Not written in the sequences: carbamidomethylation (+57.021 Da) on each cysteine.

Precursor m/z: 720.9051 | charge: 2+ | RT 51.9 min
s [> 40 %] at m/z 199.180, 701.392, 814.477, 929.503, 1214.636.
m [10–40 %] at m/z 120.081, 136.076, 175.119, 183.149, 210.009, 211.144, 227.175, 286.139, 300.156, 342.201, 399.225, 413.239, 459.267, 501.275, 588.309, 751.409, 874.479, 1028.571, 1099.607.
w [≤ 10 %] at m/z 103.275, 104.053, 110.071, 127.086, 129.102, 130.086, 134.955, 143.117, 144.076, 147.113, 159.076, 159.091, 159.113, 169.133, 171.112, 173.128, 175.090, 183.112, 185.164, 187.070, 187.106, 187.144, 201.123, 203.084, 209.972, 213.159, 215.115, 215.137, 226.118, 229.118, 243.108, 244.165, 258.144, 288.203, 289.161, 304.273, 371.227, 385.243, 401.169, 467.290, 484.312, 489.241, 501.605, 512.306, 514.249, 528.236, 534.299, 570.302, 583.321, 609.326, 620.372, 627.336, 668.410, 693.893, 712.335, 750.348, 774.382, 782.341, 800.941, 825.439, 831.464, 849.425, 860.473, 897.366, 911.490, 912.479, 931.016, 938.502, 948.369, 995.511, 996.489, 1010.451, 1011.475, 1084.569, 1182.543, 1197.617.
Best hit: LLDAVDLLEGNIR, probability 99%
Modifications: none
Mass error: -1.9 ppm
Matched intensity: 62%
Cleavages seen: 10 of 12
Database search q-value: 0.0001
Protein: Uncharacterized protein (TGGT1_243200, S7USR3)
Residues: 352-364
Protein's organism: Toxoplasma gondii
Measured neutral mass: 1439.796 Da
Stretches of unproven order: G10-N11
Peak assignments: [(175.119, "y1"), (288.203, "y2"), (459.267, "y4"), (588.309, "y5"), (701.392, "y6"), (814.477, "y7"), (929.503, "y8"), (1028.571, "y9"), (1099.607, "y10"), (1214.636, "y11"), (227.175, "b2"), (342.201, "b3"), (413.239, "b4"), (512.306, "b5"), (627.336, "b6"), (570.302, "y5-H2O"), (399.225, "y7-NH3++"), (911.490, "y8-H2O"), (912.479, "y8-NH3"), (1197.617, "y11-NH3"), (609.326, "b6-H2O"), (199.180, "a2"), (385.243, "a4"), (484.312, "a5"), (143.117, "AV-CO internal"), (159.076, "DA-CO internal"), (171.112, "AV internal"), (187.070, "DA internal"), (201.123, "LD-CO internal"), (229.118, "LD internal"), (286.139, "DAV internal"), (300.156, "LDA internal"), (401.169, "DAVD internal")]

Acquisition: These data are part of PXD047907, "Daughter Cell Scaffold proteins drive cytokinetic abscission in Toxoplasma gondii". The specimen is from Toxoplasma gondii GT1. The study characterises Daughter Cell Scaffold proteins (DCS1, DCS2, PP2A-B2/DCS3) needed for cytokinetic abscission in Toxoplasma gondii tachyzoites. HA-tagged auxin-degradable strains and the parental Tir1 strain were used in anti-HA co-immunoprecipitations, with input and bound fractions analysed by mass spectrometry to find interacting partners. Conditions of this sample: material: tachyzoites. The digestion used trypsin. Instrument | Q Exactive.